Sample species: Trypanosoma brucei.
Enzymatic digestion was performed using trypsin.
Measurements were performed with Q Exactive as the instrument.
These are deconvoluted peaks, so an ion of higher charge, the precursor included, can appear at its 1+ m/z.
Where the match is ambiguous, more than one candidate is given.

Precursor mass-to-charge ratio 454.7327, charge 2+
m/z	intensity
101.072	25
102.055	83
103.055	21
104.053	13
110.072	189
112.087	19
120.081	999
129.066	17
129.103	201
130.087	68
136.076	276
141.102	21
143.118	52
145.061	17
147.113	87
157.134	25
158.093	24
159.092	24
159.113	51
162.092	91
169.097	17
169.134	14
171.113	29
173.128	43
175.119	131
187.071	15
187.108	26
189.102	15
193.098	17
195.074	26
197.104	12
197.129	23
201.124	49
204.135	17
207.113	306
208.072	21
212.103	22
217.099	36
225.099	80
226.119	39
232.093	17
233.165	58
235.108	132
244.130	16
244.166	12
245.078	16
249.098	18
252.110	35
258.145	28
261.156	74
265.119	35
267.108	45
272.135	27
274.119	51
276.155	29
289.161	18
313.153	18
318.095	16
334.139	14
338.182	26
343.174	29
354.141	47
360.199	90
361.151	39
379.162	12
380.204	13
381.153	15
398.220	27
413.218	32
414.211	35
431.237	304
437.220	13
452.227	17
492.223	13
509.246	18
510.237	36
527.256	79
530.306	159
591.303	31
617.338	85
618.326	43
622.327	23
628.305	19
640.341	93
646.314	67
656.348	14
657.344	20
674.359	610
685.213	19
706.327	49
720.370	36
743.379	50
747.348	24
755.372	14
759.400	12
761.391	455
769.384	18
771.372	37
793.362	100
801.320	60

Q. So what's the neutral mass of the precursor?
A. 907.451 Da; that is (m/z − 1.00728) times 2.

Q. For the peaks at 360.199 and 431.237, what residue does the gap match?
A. The two peaks differ by 71.038; this matches alanine (A), residue mass 71.037.

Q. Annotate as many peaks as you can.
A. 120.081: imm. F, 674.359: y(7), 761.391: y(8), 207.113: a(2), 431.237: y(4), 530.306: y(5), 235.108: b(2), 175.119: y(1), 360.199: y(3), 617.338: y(6), 143.118: internal VA-CO, 274.119: b(3)-H2O, 159.113: internal SV-CO, 743.379: y(8)-H2O, 226.119: internal GSV-H2O, 361.151: b(4)-H2O, 217.099: b(2)-H2O, 414.211: y(4)-NH3, 171.113: internal VA, 343.174: y(3)-NH3, 258.145: internal SVA, 272.135: y(2)-NH3, 187.108: internal SV, 158.093: y(1)-NH3, 112.087: imm. R-NH3, 289.161: y(2), 145.061: internal SG, 169.097: internal SV-H2O, 232.093: internal SGS, 244.130: internal GSV, 656.348: y(7)-H2O, 379.162: b(4)

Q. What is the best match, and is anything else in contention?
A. FSGSVAANR [99%]

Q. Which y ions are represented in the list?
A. y1, y2, y3, y4, y5, y6, y7 and y8.

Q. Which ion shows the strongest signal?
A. m/z 120.081, ion imm. F, the immonium ion of phenylalanine.